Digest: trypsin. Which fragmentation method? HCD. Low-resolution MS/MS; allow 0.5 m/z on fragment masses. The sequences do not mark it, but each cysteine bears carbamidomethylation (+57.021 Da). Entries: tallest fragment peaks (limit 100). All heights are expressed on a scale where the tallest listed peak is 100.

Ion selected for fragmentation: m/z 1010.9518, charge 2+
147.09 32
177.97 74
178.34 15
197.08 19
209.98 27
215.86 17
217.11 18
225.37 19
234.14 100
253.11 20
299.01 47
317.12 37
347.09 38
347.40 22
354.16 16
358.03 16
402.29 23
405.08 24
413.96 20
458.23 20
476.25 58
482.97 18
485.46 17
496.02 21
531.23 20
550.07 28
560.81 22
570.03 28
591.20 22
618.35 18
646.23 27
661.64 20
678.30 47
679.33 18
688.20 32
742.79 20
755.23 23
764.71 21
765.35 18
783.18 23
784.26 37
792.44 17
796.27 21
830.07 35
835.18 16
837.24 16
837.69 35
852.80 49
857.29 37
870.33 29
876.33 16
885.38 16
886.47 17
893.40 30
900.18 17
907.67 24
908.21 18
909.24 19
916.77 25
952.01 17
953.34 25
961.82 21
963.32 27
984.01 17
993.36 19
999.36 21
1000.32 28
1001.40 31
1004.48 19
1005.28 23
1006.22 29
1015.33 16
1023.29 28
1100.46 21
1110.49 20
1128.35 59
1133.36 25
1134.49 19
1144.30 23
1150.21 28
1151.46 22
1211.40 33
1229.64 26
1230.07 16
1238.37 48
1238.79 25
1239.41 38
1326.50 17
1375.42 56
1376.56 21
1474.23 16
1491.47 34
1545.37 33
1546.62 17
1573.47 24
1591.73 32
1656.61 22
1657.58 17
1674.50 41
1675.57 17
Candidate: TSQLTDHSEETNSDELSK (0.99)
Mods: none
Elemental formula: C80H129N23O38
Cleavages seen: 15 of 17
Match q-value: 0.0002
Measured neutral mass: 2019.889 Da
Marked peaks: 147.09 y1, 217.11 y2-17, 234.14 y2, 299.01 b3-18, 317.12 b3, 347.09 y3, 402.29 a4, 458.23 y4-18, 476.25 y4, 531.23 b5, 591.20 y5, 618.35 a6, 646.23 b6, 678.30 y6, 679.33 y6+i, 688.20 y12^2, 755.23 a7, 765.35 b7-18, 783.18 b7, 792.44 y7, 796.27 y14^2, 852.80 y15^2, 870.33 b8, 876.33 y8-17, 893.40 y8, 999.36 b9, 1004.48 y9-18, 1110.49 b10-18, 1128.35 b10, 1211.40 b11-18, 1229.64 b11, 1238.37 y11, 1326.50 b12-17, 1375.42 y12, 1376.56 y12+i, 1545.37 b14, 1591.73 y14, 1656.61 b15-18, 1674.50 b15, 1675.57 b15+i